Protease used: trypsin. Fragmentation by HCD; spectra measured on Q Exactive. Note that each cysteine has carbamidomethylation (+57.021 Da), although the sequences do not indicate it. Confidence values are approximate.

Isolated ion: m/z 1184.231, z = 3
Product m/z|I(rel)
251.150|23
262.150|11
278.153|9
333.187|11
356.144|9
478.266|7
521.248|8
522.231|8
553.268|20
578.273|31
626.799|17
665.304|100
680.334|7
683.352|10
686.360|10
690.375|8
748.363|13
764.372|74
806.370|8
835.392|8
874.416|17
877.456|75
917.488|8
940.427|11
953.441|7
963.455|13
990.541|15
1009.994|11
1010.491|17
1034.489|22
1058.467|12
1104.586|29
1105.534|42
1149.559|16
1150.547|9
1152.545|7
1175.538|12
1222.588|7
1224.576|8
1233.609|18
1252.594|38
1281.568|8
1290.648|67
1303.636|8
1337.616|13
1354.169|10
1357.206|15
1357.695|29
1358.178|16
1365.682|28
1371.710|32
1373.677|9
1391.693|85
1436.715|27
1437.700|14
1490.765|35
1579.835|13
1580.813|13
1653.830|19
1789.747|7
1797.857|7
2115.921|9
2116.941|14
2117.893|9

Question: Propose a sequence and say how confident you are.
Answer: LGEPHDVSGAAAFLASDDGSYVTGENIIVSGGMASR
Confidence in the match: 0.99

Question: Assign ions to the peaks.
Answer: 262.150 y2; 333.187 y3; 521.248 y5; 578.273 y6; 665.304 y7; 764.372 y8; 877.456 y9; 990.541 y10; 1104.586 y11; 1290.648 y13; 1391.693 y14; 1490.765 y15; 1653.830 y16; 748.363 b7; 835.392 b8; 963.455 b10; 1034.489 b11; 1105.534 b12; 553.268 b12^2; 1252.594 b13; 626.799 b13^2; 1365.682 b14; 1436.715 b15; 1337.616 b27^2; 1373.677 y14-H2O; 940.427 b20-H2O^2

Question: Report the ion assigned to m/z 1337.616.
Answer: m/z 1337.616 = b27^2; the first 27 residues (LGEPHDVSGAAAFLASDDGSYVTGENI), charge 2+.